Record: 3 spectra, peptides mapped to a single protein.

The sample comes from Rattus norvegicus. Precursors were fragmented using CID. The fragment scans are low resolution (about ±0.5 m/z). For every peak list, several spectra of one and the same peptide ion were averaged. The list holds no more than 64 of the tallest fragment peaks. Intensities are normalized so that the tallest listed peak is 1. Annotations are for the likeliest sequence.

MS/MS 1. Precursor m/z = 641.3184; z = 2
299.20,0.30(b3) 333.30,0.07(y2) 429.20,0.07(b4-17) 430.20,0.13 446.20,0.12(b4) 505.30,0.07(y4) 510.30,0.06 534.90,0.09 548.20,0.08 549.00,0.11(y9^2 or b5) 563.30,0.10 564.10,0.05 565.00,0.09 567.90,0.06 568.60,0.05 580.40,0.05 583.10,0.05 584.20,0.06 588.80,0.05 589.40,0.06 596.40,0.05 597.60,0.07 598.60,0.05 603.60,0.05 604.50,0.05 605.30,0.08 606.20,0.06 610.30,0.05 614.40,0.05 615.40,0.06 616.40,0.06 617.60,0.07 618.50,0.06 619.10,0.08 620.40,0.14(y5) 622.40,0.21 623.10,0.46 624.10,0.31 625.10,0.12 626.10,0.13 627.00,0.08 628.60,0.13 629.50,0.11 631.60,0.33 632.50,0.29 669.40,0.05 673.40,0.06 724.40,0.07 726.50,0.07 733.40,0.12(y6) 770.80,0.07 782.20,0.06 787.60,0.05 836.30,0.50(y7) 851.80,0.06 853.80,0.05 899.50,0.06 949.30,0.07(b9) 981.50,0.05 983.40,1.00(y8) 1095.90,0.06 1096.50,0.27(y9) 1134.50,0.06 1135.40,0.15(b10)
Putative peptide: NALFCLDTAWK [0.99]

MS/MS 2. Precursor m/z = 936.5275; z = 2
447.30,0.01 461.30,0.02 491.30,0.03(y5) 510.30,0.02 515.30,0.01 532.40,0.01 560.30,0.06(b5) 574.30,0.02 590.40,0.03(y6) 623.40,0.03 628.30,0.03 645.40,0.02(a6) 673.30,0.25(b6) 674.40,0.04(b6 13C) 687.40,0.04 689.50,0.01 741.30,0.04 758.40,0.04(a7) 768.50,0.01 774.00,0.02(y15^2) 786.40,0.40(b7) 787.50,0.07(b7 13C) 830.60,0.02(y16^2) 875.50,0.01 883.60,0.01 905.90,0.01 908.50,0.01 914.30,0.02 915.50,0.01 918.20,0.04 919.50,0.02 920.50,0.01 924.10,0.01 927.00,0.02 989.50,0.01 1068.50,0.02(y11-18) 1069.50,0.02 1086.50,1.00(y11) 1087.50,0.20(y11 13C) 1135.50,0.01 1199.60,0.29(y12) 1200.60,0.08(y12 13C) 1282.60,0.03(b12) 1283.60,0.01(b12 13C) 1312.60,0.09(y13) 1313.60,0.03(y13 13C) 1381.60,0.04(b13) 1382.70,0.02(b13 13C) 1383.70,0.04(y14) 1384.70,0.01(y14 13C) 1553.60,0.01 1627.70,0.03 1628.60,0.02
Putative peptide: LVLYAILPNGEVVGDTAK [0.99]

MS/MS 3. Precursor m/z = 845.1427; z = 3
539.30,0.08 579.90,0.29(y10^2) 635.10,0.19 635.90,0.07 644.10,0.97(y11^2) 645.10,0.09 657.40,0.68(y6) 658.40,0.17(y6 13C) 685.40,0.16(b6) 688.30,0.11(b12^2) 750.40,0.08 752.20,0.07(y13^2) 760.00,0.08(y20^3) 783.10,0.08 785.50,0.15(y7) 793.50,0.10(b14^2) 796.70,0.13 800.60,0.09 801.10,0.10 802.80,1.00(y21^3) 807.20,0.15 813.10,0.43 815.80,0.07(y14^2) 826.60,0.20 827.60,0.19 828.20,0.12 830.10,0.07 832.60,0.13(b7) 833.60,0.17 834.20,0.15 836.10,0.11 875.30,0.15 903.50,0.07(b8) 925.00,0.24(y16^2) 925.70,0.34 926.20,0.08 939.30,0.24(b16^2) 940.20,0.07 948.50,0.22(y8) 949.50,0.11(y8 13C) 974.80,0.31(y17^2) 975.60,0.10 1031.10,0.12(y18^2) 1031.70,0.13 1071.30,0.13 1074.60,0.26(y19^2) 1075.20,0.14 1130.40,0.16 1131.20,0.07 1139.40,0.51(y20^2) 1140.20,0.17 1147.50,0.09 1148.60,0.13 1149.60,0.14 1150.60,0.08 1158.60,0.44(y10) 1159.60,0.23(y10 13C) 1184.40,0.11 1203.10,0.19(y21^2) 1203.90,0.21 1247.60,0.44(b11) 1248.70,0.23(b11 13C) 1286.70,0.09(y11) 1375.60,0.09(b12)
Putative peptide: KKESLVFAQTDKPIYKPGQTVR [0.99]

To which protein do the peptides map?
Alpha-2-macroglobulin (A2m, P06238).

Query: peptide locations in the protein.
KKESLVFAQTDKPIYKPGQTVR (127-148), LVLYAILPNGEVVGDTAK (543-560), NALFCLDTAWK (1121-1131).

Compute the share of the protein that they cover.
In residues: 51 of 1472, or 3%.